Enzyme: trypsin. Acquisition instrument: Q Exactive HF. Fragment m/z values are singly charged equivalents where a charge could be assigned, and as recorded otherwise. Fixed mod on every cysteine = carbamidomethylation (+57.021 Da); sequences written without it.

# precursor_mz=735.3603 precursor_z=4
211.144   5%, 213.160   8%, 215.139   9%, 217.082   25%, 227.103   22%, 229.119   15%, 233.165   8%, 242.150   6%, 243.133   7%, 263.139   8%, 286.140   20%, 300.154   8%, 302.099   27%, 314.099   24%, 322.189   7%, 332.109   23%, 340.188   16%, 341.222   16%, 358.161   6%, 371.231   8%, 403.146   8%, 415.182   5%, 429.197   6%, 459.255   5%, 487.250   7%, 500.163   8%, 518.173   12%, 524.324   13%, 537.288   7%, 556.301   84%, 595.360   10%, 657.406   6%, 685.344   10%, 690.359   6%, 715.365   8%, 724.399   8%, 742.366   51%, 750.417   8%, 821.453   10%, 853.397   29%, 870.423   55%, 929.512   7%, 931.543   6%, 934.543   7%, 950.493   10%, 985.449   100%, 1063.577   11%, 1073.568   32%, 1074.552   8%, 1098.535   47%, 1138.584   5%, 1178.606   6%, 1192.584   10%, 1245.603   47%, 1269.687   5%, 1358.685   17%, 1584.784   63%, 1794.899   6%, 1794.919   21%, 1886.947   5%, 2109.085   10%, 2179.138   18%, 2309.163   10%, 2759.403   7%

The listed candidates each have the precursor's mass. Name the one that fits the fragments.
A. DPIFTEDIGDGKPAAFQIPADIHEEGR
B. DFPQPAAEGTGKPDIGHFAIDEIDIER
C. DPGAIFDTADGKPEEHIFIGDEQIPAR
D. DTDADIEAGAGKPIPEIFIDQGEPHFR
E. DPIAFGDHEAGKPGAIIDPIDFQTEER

Answer: D

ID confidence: 0.99
Interpreted peaks: 322.189 [y2], 556.301 [y4], 685.344 [y5], 229.119 [y5+++], 742.366 [y6], 870.423 [y7], 985.449 [y8], 1098.535 [y9], 1245.603 [y10], 1358.685 [y11], 1584.784 [y13], 1794.919 [y15], 2179.138 [y20], 217.082 [b2], 332.109 [b3], 403.146 [b4], 518.173 [b5], 853.397 [y7-NH3], 314.099 [b3-H2O], 500.163 [b5-H2O], 211.144 [internal PI], 215.139 [internal IE-CO], 227.103 [internal PE], 243.133 [internal IE], 300.154 [internal ADI], 302.099 [internal DAD], 340.188 [internal IPE], 358.161 [internal DIE], 415.182 [internal DADI], 429.197 [internal ADIE], 715.365 [internal PEIFID]